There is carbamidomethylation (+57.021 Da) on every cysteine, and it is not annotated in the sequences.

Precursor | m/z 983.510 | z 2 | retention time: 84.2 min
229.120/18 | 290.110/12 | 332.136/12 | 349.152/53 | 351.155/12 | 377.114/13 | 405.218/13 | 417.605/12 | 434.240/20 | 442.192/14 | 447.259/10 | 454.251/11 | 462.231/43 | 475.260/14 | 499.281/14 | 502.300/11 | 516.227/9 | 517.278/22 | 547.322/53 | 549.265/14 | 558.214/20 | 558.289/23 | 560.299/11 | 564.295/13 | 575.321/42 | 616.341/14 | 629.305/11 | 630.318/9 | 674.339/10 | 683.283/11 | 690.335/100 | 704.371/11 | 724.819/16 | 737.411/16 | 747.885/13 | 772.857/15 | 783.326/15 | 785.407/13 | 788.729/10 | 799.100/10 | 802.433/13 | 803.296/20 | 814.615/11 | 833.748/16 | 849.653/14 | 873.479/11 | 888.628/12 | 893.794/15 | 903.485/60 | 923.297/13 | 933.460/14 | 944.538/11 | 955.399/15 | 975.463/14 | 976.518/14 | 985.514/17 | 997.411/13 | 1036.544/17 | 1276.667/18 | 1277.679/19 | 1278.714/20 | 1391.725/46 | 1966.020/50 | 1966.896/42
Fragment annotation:
* 690.335 = b_6
* 903.485 = y_8
* 547.322 = a_5
* 349.152 = b_3
* 1966.020 = parent
* 1391.725 = y_12
* 462.231 = b_4
* 575.321 = b_5
* 558.289 = b_5-17
* 517.278 = y_4
* 434.240 = a_4
* 1277.679 = y_11 iso1
* 1276.667 = y_11
* 616.341 = y_5
* 785.407 = y_7-17
* 802.433 = y_7
* 873.479 = y_15(2+)
First choice: GYQLLDPYLTVSVDQVR
Est. probability: 0.99
Other contenders: n/a
Chemical formula: C89H140N22O28
Bond coverage: 9 of 16
From protein: Protein kinase C eta type (PRKCH, F1MY82)
Taxon: Bos taurus
Precursor neutral mass: 1965.005 Da
Order not shown by the fragments: G1-Y2, P7-L9, V11-S12, D14-R17

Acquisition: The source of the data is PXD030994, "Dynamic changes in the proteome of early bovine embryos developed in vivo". The sample was sourced from Bos taurus. Recorded for this sample: strain: Holstein (donor dams); material: pooled embryos; setting: developed in vivo; time: 8-12 cell stage. Proteins were cut into peptides with trypsin. Source instrument: timsTOF Pro.